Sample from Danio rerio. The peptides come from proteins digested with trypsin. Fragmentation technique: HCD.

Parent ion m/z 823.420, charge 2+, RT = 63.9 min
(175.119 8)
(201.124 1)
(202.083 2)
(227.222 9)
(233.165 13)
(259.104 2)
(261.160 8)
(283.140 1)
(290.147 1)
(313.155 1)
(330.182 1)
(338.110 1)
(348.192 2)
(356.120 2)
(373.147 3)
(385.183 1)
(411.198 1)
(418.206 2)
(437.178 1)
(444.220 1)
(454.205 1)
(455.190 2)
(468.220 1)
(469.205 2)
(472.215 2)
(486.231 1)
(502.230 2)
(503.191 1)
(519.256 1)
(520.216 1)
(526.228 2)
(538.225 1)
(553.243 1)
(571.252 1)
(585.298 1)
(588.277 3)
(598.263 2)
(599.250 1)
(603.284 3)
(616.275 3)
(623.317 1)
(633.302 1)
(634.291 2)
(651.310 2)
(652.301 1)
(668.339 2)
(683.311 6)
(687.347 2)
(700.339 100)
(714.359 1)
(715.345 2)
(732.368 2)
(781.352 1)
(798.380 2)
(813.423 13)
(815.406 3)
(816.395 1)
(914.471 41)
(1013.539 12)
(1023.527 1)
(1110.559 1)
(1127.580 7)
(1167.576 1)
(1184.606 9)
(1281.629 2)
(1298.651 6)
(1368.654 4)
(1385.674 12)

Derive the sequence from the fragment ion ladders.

The precursor m/z of 823.420 at charge 2+ translates to a neutral mass of 1644.825 Da.

y ladder as read from the C-terminus, with water plus a proton (19.018) as the base:
y1 175.119: +156.101 = R
y2 290.147: +115.028 = D
y3 418.206: +128.059 = Q
y5 603.284: +185.078 = a gap that fits A + N, or G + Q (order open)
y6 700.339: +97.055 = P
y7 813.423: +113.084 = L/I
y8 914.471: +101.048 = T
y9 1013.539: +99.068 = V
y10 1127.580: +114.041 = N
y11 1184.606: +57.026 = G
y12 1298.651: +114.045 = N
y13 1385.674: +87.023 = S
From the final y ion to the full peptide (MH+): 260.16 = a gap that fits F + L/I (order open)

b series (read from the N-terminus; start 1.007, a proton):
b2 261.160: +260.153 = a gap that fits F + L/I (order open)
b3 348.192: +87.032 = S
b5 519.256: +171.064 = a gap that fits G + N (order open)
b6 633.302: +114.046 = N
b7 732.368: +99.066 = V

Sequence with mass gaps: <gap 260.153>SNGNVTLP<gap 185.078>QDR. L is written for L/I.

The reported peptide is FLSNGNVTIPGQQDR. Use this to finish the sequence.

260.153 = FL (calculated 260.152)
185.078 = GQ (calculated 185.080)
Its calculated mass is 1644.822 Da, and the precursor gives 1644.825.

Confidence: 99%
Assignments: 175.119 -> y1 | 290.147 -> y2 | 418.206 -> y3 | 603.284 -> y5 | 700.339 -> y6 | 813.423 -> y7 | 914.471 -> y8 | 1013.539 -> y9 | 1127.580 -> y10 | 1184.606 -> y11 | 1298.651 -> y12 | 1385.674 -> y13 | 261.160 -> b2 | 348.192 -> b3 | 519.256 -> b5 | 633.302 -> b6 | 732.368 -> b7 | 683.311 -> y6-NH3 | 1110.559 -> y10-NH3 | 1167.576 -> y11-NH3 | 1281.629 -> y12-NH3 | 1368.654 -> y13-NH3 | 330.182 -> b3-H2O | 502.230 -> b5-NH3 | 616.275 -> b6-NH3 | 714.359 -> b7-H2O | 715.345 -> b7-NH3 | 815.406 -> b8-H2O | 816.395 -> b8-NH3 | 233.165 -> a2 | 201.124 -> internal LS | 202.083 -> internal SN | 259.104 -> internal SNG | 283.140 -> internal PGQ | 373.147 -> internal SNGN | 385.183 -> internal NGNV | 411.198 -> internal PGQQ | 526.228 -> internal PGQQD